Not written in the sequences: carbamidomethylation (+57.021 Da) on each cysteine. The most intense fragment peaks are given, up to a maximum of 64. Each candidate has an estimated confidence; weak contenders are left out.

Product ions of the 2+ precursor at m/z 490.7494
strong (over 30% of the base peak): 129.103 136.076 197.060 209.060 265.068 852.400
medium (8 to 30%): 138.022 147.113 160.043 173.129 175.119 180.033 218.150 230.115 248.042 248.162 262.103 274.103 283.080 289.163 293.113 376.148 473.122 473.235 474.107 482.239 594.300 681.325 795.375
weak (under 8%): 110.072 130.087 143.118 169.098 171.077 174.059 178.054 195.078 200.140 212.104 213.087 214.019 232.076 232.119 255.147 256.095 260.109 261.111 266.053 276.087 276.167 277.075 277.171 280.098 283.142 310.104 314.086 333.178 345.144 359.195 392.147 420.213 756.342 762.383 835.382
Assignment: KGNSGTNFR (0.90)
Modified residues: none | Error: +0.7 ppm | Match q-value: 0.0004 | Taxon: Danio rerio | Observed mass: 979.484 Da | Order not fixed by the main ion series: G5-F8
Peak identities: 175.119: y1, 594.300: y5, 681.325: y6, 795.375: y7, 852.400: y8, 169.098: b2-17, 283.142: b3-17, 482.239: p-17^2

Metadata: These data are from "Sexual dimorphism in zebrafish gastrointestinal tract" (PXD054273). The biological source of the sample is Danio rerio. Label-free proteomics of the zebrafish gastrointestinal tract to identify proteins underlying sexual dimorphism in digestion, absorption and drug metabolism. Experimental condition: material: gastrointestinal tract. enzyme=trypsin. Peptides were fragmented with HCD and the spectra were recorded on Q Exactive HF.